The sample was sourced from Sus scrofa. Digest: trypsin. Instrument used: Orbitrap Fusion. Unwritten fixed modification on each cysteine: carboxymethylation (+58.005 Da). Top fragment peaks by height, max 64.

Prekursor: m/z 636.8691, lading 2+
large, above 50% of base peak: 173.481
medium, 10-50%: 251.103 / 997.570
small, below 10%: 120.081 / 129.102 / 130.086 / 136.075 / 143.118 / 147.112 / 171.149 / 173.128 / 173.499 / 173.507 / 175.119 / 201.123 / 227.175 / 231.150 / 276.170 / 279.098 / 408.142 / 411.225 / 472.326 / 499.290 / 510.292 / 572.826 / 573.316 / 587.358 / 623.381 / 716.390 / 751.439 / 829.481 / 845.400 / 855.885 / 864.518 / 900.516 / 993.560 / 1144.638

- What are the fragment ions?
  120.08 imm. F
175.12 y1
276.17 b2
472.33 y4
499.29 y9++
572.83 y10++
587.36 y5
716.39 y6
829.48 y7
900.52 y8
997.57 y9
1144.64 y10

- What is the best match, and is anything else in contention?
  KFPALEDLALR
P(correct): 99%